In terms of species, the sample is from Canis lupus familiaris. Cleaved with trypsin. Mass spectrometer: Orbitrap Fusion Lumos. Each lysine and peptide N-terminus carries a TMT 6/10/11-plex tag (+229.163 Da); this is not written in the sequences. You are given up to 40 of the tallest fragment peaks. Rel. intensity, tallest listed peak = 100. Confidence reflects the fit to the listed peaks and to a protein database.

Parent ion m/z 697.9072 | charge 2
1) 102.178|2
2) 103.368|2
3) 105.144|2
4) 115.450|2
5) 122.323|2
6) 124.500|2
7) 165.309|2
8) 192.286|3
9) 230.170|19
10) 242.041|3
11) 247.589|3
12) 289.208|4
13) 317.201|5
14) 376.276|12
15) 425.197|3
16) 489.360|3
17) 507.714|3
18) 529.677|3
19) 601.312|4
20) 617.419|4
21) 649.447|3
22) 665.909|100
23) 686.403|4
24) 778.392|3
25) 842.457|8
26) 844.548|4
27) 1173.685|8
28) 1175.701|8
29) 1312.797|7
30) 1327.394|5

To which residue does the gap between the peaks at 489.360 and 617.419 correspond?
The peaks are 128.059 apart, matching glutamine (Q) with residue mass 128.059.

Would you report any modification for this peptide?
Reportable modification: yes; oxidation on M2.

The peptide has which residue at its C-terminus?
Lysine, i.e. K.

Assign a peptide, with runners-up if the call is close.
{"SM[Oxidation]SNLQIK": 0.99}

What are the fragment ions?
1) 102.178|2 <unassigned>
2) 103.368|2 <unassigned>
3) 105.144|2 <unassigned>
4) 115.450|2 <unassigned>
5) 122.323|2 <unassigned>
6) 124.500|2 <unassigned>
7) 165.309|2 <unassigned>
8) 192.286|3 <unassigned>
9) 230.170|19 <whole tag>
10) 242.041|3 <unassigned>
11) 247.589|3 <unassigned>
12) 289.208|4 <a1>
13) 317.201|5 <b1>
14) 376.276|12 <y1>
15) 425.197|3 <unassigned>
16) 489.360|3 <y2>
17) 507.714|3 <unassigned>
18) 529.677|3 <unassigned>
19) 601.312|4 <b4-CH4SO>
20) 617.419|4 <y3>
21) 649.447|3 <unassigned>
22) 665.909|100 <p-CH4SO++>
23) 686.403|4 <unassigned>
24) 778.392|3 <b5>
25) 842.457|8 <b6-CH4SO>
26) 844.548|4 <y5>
27) 1173.685|8 <unassigned>
28) 1175.701|8 <unassigned>
29) 1312.797|7 <unassigned>
30) 1327.394|5 <unassigned>

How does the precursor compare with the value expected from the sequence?
Using the theoretical m/z of 697.9075, one obtains an error of -0.5 ppm.

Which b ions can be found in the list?
b1 and b5.